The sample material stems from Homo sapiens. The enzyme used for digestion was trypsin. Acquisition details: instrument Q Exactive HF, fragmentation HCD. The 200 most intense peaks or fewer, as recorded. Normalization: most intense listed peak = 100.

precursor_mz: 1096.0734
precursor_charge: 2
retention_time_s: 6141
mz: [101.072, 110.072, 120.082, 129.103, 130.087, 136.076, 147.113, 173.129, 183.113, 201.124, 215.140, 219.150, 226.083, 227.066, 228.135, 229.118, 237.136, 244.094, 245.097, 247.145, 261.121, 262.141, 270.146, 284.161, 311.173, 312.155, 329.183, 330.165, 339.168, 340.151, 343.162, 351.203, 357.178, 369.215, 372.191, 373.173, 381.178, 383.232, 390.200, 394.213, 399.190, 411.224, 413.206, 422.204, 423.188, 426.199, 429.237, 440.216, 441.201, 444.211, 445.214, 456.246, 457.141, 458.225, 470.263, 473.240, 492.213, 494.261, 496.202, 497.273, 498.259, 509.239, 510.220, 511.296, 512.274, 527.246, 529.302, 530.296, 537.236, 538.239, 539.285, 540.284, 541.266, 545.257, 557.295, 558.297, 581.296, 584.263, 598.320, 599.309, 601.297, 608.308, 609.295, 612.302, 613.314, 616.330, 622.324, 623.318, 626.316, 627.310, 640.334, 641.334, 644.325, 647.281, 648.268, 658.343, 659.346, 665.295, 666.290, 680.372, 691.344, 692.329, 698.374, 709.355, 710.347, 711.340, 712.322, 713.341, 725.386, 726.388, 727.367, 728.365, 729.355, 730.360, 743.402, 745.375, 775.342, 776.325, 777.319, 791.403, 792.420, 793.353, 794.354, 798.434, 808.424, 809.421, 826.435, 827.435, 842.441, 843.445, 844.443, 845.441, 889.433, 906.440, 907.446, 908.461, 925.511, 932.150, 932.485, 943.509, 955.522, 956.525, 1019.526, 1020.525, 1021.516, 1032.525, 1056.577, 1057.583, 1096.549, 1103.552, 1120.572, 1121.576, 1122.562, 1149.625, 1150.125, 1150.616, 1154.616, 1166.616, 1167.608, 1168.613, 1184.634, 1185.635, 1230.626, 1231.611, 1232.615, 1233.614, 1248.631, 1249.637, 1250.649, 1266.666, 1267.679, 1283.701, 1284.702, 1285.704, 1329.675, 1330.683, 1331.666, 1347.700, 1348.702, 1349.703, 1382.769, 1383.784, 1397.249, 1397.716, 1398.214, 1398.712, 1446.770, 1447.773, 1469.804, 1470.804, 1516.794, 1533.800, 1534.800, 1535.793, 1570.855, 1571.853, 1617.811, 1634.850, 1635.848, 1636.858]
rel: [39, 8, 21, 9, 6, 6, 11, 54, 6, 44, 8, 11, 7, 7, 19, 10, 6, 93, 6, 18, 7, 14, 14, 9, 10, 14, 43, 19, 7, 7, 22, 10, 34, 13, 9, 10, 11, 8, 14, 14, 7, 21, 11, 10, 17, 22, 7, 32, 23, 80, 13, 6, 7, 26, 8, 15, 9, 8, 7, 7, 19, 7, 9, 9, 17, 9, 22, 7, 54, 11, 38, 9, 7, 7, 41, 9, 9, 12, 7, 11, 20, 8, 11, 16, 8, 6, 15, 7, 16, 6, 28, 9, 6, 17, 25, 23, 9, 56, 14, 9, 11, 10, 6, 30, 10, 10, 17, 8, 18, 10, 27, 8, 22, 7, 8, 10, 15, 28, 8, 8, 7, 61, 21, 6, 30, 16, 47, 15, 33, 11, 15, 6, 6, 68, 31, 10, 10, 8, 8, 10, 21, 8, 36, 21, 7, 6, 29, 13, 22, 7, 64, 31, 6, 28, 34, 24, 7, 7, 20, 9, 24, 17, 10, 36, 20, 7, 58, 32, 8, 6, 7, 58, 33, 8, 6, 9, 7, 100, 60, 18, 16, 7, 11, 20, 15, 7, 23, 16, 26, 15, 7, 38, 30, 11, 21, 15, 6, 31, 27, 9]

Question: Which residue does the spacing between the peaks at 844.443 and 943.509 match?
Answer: gap=99.066; residue=valine (V); residue mass=99.068

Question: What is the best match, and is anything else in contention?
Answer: TVQDLTSVVQTLLQQM(+15.99)QDK (99%)

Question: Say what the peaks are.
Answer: y11 = 1347.700, int. QD = 244.094, b4 = 444.211, y7 = 906.440, y9 = 1120.572, y6 = 793.353, y11 iso1 = 1348.702, y11-CH4SO = 1283.701, y10 = 1248.631, y5 = 665.295, a2 = 173.129, y4 = 537.236, b8-H2O = 826.435, b2 = 201.124, b3 = 329.183, b5 = 557.295, imm(Q) = 101.072, b5-H2O = 539.285, y13 = 1533.800, y10-NH3 = 1231.611, y8 = 1019.526, int. QDL = 357.178, y7-CH4SO = 842.441, y11-CH4SO iso1 = 1284.702, y10 iso1 = 1249.637, y14 = 1634.850, y9 iso1 = 1121.576, y7 iso1 = 907.446, y13 iso1 = 1534.800, y9-CH4SO = 1056.577, y6-NH3 = 776.325, b6-H2O = 640.334, y14 iso1 = 1635.848, b7-H2O = 727.367, y13-CH4SO = 1469.804, int. QDLT = 458.225, y5-NH3 = 648.268, y10-CH4SO = 1184.634, y12 = 1446.770, b6 = 658.343, b4-H2O = 426.199, a5 = 529.302, int. VQD = 343.162, y6-CH4SO = 729.355, y6 iso1 = 794.354, y14-CH4SO = 1570.855, y8-CH4SO = 955.522, y8 iso1 = 1020.525, y10-NH3 iso1 = 1232.615, y5-CH4SO = 601.297, int. DLT = 330.165, int. VQ = 228.135, y11 iso2 = 1349.703, y5-H2O = 647.281, y10-CH4SO iso1 = 1185.635, y12-CH4SO = 1382.769, y12 iso1 = 1447.773, y14-CH4SO iso1 = 1571.853, y4-CH4SO = 473.240, y6-H2O = 775.342, b8 = 844.443, y13-CH4SO iso1 = 1470.804, b8-H2O iso1 = 827.435, y2 = 262.141, b3-NH3 = 312.155, y3 = 390.200, b4 iso1 = 445.214, y9-CH4SO iso1 = 1057.583, y4 iso1 = 538.239, y7-CH4SO iso1 = 843.445, y1 = 147.113, y13 iso2 = 1535.793, b9-H2O = 925.511, y10-H2O = 1230.626, y3-NH3 = 373.173, b9 = 943.509, int. DL = 229.118, b7 = 745.375, b3-H2O = 311.173, b6-H2O iso1 = 641.334, b5-H2O iso1 = 540.284, y14 iso2 = 1636.858, b5 iso1 = 558.297, y11-NH3 = 1330.683, b6 iso1 = 659.346, y3-H2O = 372.191, y1-H2O = 129.103, y10 iso2 = 1250.649, y11-CH4SO iso2 = 1285.704, b7-H2O iso1 = 728.365, y8-CH4SO iso1 = 956.525, int. LT = 215.140, y6-CH4SO iso1 = 730.360, b11-H2O = 1154.616, y9-NH3 = 1103.552, y10-NH3 iso2 = 1233.614, int. QD iso1 = 245.097, y14-NH3 = 1617.811, int. VQDL = 456.246, y1-NH3 = 130.087, b8 iso1 = 845.441, b2-H2O = 183.113

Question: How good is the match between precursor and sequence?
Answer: Computed m/z 1096.0674, giving +5.5 ppm error.

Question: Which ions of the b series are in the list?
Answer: b2, b3, b4, b5, b6, b7, b8 and b9.

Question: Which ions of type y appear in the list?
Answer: y1, y2, y3, y4, y5, y6, y7, y8, y9, y10, y11, y12, y13 and y14.